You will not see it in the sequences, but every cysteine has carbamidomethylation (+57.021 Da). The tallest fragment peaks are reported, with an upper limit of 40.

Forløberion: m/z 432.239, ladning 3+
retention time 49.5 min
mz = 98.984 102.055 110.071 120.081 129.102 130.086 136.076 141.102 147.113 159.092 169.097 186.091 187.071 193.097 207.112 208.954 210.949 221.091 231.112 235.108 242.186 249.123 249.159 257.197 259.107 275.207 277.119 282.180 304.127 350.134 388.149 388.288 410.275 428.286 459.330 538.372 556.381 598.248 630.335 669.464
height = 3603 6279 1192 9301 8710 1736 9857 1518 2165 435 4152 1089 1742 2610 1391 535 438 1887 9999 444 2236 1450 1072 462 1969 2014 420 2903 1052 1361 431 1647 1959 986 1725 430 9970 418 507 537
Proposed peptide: EFEGYIPALKK
Conf.: 0.99
Not ruled out: -
Modifications: none | Formula: C62H95N13O17 | Calculated monoisotopic mass: 1293.6969 Da | Cleavages seen: 7 of 10 | From protein: 36 kDa antigen (HP_1488, P94851) | Residues: 262-272
Assigned peaks:
y_1 +K: 147.11
y_2 +K: 275.21
y_3 +L: 388.29
y_4 +A: 459.33
y_5 +P: 556.38
y_6 +I: 669.46
b_2 +EF: 277.12
y_1-H2O: 129.10
y_1-NH3: 130.09
y_2-H2O: 257.20
b_2-H2O: 259.11
b_3-H2O: 388.15
a_1: 102.06
a_2: 249.12
int. PA-CO: 141.10
int. PA: 169.10
int. EG: 187.07
int. GY-CO: 193.10
int. GY: 221.09
int. LK: 242.19
int. IPA: 282.18
int. EGY: 350.13
int. PALK: 410.28
immonium F: 120.08
immonium Y: 136.08

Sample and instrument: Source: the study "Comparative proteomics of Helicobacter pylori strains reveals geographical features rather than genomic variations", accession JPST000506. The sample: organism: Helicobacter pylori. Proteins were digested with trypsin.